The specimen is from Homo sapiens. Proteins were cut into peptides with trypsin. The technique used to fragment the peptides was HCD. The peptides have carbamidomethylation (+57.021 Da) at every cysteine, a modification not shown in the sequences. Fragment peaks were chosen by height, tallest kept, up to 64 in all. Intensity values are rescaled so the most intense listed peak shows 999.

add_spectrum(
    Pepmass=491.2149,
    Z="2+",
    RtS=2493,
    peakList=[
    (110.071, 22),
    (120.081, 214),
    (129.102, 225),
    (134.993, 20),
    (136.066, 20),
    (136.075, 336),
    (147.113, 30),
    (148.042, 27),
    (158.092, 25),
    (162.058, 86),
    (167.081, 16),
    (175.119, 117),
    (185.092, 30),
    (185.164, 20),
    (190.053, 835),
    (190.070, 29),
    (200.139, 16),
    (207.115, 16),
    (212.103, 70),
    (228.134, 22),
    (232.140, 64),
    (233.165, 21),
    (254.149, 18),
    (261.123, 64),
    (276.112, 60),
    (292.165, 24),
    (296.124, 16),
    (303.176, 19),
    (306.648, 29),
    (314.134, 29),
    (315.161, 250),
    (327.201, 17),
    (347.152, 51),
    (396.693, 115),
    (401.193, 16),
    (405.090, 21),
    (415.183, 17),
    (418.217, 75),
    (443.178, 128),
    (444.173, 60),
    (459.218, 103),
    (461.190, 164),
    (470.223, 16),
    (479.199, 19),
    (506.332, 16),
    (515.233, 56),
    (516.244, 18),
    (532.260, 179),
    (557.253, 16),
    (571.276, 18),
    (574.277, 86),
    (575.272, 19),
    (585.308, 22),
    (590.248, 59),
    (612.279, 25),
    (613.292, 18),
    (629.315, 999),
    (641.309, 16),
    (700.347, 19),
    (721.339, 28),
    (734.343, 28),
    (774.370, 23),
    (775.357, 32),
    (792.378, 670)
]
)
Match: [Acetyl]-M[Oxidation]YPNWGR
How sure: confident, 99%
Other candidates: none
Modified residues: acetylation on the N-terminus and oxidation on M1; Formula: C44H60N12O12S; Mass error: -2.2 ppm; Share of listed intensity explained: 70%; Bond coverage: 6 of 6; From protein: YLP motif-containing protein 1 (YLPM1, P49750); Species: Homo sapiens; Measured neutral mass: 980.415 Da; Order taken from the database: none
Fragment matches: 136.075: imm. Y | 158.092: y1-NH3 | 162.058: a1 | 175.119: y1 | 190.053: b1 | 212.103: int PN | 232.140: y2 | 261.123: int YP | 306.648: y5-NH3++ | 315.161: y5++ | 396.693: y6++ | 401.193: y3-NH3 | 418.217: y3 | 459.218: precursor-CH4SO++ | 515.233: y4-NH3 | 532.260: y4 | 629.315: y5 | 775.357: y6-NH3 | 792.378: y6